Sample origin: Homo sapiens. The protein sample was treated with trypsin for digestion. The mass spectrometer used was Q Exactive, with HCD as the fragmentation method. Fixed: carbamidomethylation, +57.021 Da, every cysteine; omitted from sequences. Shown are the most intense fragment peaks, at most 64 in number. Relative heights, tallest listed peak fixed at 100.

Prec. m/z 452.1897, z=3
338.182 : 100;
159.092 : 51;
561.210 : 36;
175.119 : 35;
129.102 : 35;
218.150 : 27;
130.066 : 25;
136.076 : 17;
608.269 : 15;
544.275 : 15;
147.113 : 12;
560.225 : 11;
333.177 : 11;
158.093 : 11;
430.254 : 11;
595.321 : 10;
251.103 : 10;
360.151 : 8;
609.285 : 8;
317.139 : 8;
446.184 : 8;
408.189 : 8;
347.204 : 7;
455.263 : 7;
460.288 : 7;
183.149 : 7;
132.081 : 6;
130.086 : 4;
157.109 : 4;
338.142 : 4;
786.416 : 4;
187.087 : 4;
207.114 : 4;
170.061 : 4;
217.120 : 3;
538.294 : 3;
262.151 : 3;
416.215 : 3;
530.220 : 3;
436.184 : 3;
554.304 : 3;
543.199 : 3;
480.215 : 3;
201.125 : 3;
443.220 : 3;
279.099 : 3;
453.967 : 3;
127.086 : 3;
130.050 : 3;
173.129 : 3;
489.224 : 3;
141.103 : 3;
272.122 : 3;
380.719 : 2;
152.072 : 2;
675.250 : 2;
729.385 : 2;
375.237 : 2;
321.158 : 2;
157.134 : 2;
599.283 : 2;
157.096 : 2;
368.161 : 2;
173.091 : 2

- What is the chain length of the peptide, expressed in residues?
  It has 11 residues.

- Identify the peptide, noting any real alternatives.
  RCQ(+0.98)DWGAM(+15.99)DAK (99%)

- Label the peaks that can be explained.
  129.102: y1-H2O, 130.086: y1-NH3, 147.113: y1, 159.092: imm(W), 201.125: y2-NH3, 218.150: y2, 317.139: b2, 333.177: y3, 416.215: y4-CH4SO, 446.184: b3, 480.215: y4, 543.199: b4-H2O, 544.275: y6-CH4SO, 561.210: b4, 608.269: y6

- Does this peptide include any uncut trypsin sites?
  Count: 1. Location: after R1.

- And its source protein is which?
  Gamma-crystallin C (CRYGC, P07315), residues 153 to 163.